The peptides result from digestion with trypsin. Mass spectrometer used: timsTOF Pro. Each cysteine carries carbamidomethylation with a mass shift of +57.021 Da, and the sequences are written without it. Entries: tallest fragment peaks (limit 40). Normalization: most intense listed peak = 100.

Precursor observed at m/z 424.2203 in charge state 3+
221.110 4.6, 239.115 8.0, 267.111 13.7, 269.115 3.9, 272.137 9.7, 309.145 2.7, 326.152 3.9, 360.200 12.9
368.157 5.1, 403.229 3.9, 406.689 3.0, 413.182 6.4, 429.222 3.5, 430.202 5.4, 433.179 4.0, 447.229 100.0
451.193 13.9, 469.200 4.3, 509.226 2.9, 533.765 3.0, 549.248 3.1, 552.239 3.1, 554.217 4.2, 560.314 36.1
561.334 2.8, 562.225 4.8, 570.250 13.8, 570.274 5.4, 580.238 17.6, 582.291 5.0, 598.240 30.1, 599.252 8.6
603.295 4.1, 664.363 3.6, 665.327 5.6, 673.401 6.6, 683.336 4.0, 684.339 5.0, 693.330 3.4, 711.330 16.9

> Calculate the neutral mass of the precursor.
1269.639 Da. Working: subtract the proton mass 1.00728 from the m/z, then multiply by 3.

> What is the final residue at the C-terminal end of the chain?
Arginine (R)

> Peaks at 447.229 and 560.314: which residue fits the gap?
It works out to 113.085, which fits leucine or isoleucine (L/I) (residue mass 113.084).

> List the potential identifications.
HETTELISANR [very high]

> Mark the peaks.
239.12 [a2]; 267.11 [b2]; 272.14 [y2-NH3]; 360.20 [y3]; 368.16 [b3]; 429.22 [y4-H2O]; 430.20 [y4-NH3]; 447.23 [y4]; 451.19 [b4-H2O]; 469.20 [b4]; 560.31 [y5]; 570.25 [a5]; 580.24 [b5-H2O]; 598.24 [b5]; 673.40 [y6]; 683.34 [a6]; 693.33 [b6-H2O]; 711.33 [b6]

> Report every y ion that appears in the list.
y3, y4, y5 and y6.

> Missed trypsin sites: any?
None were missed.

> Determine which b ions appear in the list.
b2, b3, b4, b5 and b6.